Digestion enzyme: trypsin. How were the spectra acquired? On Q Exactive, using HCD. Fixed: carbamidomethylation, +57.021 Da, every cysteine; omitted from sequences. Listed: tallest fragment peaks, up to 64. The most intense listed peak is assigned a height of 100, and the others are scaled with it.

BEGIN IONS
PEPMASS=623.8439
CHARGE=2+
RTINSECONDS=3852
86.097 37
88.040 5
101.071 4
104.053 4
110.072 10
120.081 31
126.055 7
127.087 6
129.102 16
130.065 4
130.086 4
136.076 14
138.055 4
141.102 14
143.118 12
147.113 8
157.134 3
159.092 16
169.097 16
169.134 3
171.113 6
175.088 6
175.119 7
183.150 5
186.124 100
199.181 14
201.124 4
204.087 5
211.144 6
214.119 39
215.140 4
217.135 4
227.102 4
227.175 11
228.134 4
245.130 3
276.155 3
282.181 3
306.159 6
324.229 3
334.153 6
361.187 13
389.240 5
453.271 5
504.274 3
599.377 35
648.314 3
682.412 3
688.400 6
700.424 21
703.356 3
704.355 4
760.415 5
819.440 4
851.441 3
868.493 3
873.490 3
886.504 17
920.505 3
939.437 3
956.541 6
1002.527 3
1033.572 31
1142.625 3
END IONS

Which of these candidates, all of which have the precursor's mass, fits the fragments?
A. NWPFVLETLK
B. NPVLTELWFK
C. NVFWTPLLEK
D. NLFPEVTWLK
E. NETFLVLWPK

Candidate C, NVFWTPLLEK. b and y ion matches: 1 for A, 1 for B, 10 for C, 2 for D and 2 for E.

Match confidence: 0.99
Marked peaks: L/I immonium (86.097), F immonium (120.081), y1-18 (129.102), y1-17 (130.086), y1 (147.113), W immonium (159.092), internal PL-28 (183.150), a2 (186.124), internal LL-28 (199.181), internal PL (211.144), b2 (214.119), internal LL (227.175), y2 (276.155), internal FW-28 (306.159), internal PLL (324.229), internal FW (334.153), b3 (361.187), y3 (389.240), internal PLLE (453.271), y5 (599.377), b5 (648.314), y6-18 (682.412), y6 (700.424), y7-18 (868.493), y7 (886.504), y8 (1033.572)